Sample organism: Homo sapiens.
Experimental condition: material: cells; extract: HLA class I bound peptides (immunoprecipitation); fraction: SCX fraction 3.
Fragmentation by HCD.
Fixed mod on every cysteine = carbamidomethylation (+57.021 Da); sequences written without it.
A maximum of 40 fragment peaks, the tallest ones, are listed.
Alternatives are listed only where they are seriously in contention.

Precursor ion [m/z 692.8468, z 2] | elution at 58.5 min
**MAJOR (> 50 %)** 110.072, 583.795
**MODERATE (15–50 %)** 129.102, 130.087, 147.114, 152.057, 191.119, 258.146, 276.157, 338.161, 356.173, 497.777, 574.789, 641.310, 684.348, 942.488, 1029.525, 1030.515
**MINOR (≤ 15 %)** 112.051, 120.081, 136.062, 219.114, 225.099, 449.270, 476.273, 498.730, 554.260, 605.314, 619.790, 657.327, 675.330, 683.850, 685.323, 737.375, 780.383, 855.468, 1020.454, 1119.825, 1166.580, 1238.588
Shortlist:
* AFHSSLHESIQ(+0.98)K: 0.99
Modifications: deamidation on Q11
Formula: C61H93N17O20
Precursor mass error: +0.6 ppm
Intensity explained: 77%
Taxon: Homo sapiens
Measured neutral mass: 1383.679 Da
Stretches of unproven order: L6-H7
Fragment annotation: H immonium 110.072, F immonium 120.081, y1-18 129.102, y1-17 130.087, y1 147.114, a2 191.119, b2 219.114, int HS 225.099, y2-18 258.146, y2 276.157, b3-18 338.161, b3 356.173, y4 476.273, b9^2+ 498.730, y10-18^2+ 574.789, y10^2+ 583.795, y5 605.314, b11^2+ 619.790, y11^2+ 657.327, precursor-18^2+ 683.850, precursor-18^2+ isotope 684.348, b7 780.383, y7 855.468, y8 942.488, y9 1029.525, y10 1166.580, b11 1238.588